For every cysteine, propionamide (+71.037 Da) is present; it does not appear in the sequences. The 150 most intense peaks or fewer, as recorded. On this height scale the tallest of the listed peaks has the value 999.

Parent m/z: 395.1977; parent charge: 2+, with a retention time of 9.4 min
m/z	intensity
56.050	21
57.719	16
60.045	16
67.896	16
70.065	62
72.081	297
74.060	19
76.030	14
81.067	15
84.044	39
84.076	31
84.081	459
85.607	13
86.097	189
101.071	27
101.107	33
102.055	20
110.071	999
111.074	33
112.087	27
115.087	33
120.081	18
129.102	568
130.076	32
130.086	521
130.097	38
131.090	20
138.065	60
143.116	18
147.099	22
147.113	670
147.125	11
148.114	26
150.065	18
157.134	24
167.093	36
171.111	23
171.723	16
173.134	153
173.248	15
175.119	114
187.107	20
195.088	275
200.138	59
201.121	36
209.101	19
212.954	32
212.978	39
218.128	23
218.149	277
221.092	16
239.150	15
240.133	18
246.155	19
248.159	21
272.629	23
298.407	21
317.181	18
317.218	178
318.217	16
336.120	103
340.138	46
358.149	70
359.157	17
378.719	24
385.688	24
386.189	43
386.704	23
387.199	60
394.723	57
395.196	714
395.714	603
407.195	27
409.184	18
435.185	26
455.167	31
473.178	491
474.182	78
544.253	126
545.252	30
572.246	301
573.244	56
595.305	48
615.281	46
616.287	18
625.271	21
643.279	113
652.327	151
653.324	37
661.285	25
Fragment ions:
  147.11 y(1)
  218.15 y(2)
  317.22 y(3)
  595.31 y(5)
  652.33 y(6)
  195.09 b(2)
  358.15 b(3)
  473.18 b(4)
  572.25 b(5)
  643.28 b(6)
  129.10 y(1)-H2O
  130.09 y(1)-NH3
  200.14 y(2)-H2O
  201.12 y(2)-NH3
  340.14 b(3)-H2O
  455.17 b(4)-H2O
  625.27 b(6)-H2O
  167.09 a(2)
  544.25 a(5)
  386.19 parent-H2O++
  395.20 parent++
  171.11 internal VA
  221.09 internal GY
  336.12 internal GYD
  435.19 internal GYDV
  72.08 imm. V
  84.08 imm. K-NH3
  101.11 imm. K
  110.07 imm. H
  111.07 imm. H isotope
  131.09 y(1)-NH3 isotope
  148.11 y(1) isotope
  474.18 b(4) isotope
  545.25 a(5) isotope
  573.24 b(5) isotope
  653.32 y(6) isotope
Proposed peptides:
1. HGYDVAK	secure, 99%
PTMs: none | Calculated monoisotopic mass: 788.3817 Da | Bonds covered: 6 of 6 | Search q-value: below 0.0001 | Protein match: Chitinase domain-containing protein 1 (CHID1, Q5EAB4) | Taxon: Bos taurus | Residues the ladder does not order: none

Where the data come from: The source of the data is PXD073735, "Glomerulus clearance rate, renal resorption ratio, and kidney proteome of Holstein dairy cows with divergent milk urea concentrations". The sample is from Bos taurus. Sample conditions: strain: German Holstein; material: kidney cortex and medulla; medium: total mixed ration, 15% crude protein. Cleaved with trypsin. The data come from Q Exactive HF.